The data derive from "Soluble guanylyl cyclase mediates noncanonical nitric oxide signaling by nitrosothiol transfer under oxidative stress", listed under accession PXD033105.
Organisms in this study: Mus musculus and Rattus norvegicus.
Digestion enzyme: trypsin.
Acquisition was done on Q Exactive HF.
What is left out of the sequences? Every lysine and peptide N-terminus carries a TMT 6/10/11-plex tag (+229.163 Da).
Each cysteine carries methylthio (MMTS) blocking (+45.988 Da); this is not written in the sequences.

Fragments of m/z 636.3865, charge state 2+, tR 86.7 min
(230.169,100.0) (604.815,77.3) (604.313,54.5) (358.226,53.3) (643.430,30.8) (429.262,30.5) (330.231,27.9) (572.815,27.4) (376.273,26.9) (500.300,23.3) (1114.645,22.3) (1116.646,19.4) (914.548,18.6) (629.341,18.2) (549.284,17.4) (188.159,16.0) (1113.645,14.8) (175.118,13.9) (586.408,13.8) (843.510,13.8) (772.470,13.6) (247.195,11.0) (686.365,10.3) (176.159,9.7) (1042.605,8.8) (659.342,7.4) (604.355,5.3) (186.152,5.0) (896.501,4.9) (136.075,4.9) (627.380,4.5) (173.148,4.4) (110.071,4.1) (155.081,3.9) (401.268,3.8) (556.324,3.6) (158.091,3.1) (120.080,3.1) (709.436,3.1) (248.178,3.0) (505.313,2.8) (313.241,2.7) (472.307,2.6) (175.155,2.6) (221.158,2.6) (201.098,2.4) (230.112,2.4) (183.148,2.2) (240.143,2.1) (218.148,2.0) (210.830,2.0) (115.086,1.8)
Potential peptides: {"QAAEGPLK": "99%"}
PTMs: only the fixed ones
Molecular formula: C51[13C]8H100N12[15N]2O16
Matched intensity: 52%
Bond coverage: 6 of 7
Observed mass: 1270.758 Da
Labelled peaks: 230.17 whole tag, 358.23 b1+, 643.43 y4+, 429.26 b2+, 330.23 a1+, 376.27 y1+, 500.30 b3+, 914.55 y7+, 629.34 b4+, 586.41 y3+, 843.51 y6+, 772.47 y5+, 686.37 b5+, 896.50 b7+, 627.38 prec-H2O++, 401.27 a2+, 472.31 a3+